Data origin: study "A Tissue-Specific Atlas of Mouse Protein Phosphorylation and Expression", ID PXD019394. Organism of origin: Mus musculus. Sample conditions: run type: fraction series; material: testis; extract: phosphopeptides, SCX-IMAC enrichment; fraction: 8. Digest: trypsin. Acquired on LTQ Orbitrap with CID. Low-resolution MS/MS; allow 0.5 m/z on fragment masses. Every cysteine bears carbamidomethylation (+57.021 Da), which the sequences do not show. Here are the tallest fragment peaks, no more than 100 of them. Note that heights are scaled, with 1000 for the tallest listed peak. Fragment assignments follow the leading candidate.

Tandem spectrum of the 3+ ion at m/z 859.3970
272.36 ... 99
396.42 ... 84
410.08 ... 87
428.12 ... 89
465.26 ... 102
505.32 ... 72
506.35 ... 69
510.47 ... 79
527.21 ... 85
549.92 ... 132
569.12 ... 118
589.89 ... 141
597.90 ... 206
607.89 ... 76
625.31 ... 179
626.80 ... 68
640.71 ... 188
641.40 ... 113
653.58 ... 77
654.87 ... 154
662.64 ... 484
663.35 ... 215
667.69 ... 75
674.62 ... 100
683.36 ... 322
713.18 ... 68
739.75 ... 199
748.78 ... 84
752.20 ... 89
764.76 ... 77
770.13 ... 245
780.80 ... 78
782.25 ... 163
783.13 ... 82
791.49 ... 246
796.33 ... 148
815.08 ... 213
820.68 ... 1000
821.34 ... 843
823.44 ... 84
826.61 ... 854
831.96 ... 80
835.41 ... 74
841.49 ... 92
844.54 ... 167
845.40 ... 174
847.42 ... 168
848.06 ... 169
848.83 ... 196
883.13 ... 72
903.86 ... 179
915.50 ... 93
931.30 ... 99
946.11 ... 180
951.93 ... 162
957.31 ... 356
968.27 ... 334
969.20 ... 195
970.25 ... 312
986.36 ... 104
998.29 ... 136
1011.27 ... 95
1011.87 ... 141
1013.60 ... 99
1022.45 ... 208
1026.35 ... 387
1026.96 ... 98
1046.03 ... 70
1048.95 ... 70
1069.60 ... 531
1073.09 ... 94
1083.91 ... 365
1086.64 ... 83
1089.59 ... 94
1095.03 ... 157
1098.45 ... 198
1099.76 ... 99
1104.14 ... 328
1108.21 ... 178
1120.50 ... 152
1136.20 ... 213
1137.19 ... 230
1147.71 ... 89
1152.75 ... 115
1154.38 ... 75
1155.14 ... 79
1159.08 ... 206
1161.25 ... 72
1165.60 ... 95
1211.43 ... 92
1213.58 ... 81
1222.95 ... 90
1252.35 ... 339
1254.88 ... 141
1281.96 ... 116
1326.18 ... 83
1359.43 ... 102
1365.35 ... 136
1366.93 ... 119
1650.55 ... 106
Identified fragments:
  770.13 y6
  883.13 y7
  998.29 y8
  1252.35 y10
  626.80 y10²⁺
  1365.35 y11
  683.36 y11²⁺
  739.75 y12²⁺
  796.33 y13²⁺
  1098.45 b9
  549.92 b9²⁺
  1211.43 b10
  662.64 b11²⁺
  847.42 b14²⁺
  903.86 b15²⁺
  968.27 b16²⁺
  1026.35 b17²⁺
  1069.60 b18²⁺
  752.20 y6-H2O
  1154.38 y10-H3PO4
  780.80 b13-H2O²⁺
  428.12 y4-H3PO4 or b7²⁺
  1104.14 y18²⁺ or b19-H3PO4²⁺
  1152.75 b20-H3PO4²⁺ or b19²⁺
  826.61 prec-H3PO4³⁺
Likeliest peptide: LKQQQLDMLILSS[+79.9663]DLEDSS[+79.9663]PR
Est. probability: 55%
Alternative assignments: LKQQQLDMLILS[+79.9663]SDLEDSS[+79.9663]PR (25%); LKQQQLDMLILSS[+79.9663]DLEDS[+79.9663]SPR (10%); LKQQQLDMLILS[+79.9663]SDLEDS[+79.9663]SPR (5%)
The peaks do not settle the modification site.
From protein: Caspase recruitment domain-containing protein 9 (Card9, A2AIV8)
Protein positions: 413-433
Observed mass: 2575.169 Da